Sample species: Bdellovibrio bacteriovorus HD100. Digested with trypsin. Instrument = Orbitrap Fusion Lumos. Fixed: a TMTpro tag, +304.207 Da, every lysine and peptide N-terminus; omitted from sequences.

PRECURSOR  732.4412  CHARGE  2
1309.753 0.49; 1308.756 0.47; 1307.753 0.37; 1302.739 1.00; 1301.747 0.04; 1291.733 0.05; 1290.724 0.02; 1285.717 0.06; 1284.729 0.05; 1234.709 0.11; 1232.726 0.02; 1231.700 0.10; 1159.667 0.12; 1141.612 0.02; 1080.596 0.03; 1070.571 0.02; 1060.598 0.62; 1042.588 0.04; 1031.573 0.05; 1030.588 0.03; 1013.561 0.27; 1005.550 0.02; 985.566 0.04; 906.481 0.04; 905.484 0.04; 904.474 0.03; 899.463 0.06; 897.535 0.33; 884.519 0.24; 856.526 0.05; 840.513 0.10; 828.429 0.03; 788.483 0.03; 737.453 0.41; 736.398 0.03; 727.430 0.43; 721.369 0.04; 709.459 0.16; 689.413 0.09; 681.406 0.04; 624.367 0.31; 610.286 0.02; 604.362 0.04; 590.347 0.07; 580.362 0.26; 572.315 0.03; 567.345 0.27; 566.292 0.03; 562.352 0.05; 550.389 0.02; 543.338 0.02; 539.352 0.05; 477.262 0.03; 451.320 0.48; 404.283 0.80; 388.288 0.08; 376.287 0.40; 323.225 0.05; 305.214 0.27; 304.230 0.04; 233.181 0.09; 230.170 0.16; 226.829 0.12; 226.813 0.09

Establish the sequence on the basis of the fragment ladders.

The precursor, m/z 732.4412 with charge state 2+, has neutral mass 1462.868 Da.

Here is the y series, read from the C-terminus and starting from water plus a proton (19.018):
y1 451.320: +432.302 = K(+304.21)
y2 580.362: +129.042 = E
y3 727.430: +147.068 = F
y4 840.513: +113.083 = L/I
y5 897.535: +57.022 = G
y6 1060.598: +163.063 = Y
Whole peptide (MH+) minus the last y ion: 403.28 = V with the terminal +304.21

The b ions, taken from the N-terminus, build up from a proton (1.007):
b1 404.283: +403.276 = V with the terminal +304.21
b2 567.345: +163.062 = Y
b3 624.367: +57.022 = G
b4 737.453: +113.086 = L/I
b5 884.519: +147.066 = F
b6 1013.561: +129.042 = E
Difference between MH+ less water and the last b ion: 432.30 = K(+304.21)

The sequence assigned to this spectrum is VYGLFEK, and its computed mass is 1462.868 Da. The mass differences alone cannot distinguish L from I.

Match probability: 99%
Peak labels:
305.214 → tag ion
376.287 → a1
404.283 → b1
451.320 → y1
539.352 → a2
562.352 → y2-H2O
567.345 → b2
580.362 → y2
624.367 → b3
709.459 → a4
727.430 → y3
737.453 → b4
840.513 → y4
856.526 → a5
884.519 → b5
897.535 → y5
985.566 → a6
1013.561 → b6
1042.588 → y6-H2O
1060.598 → y6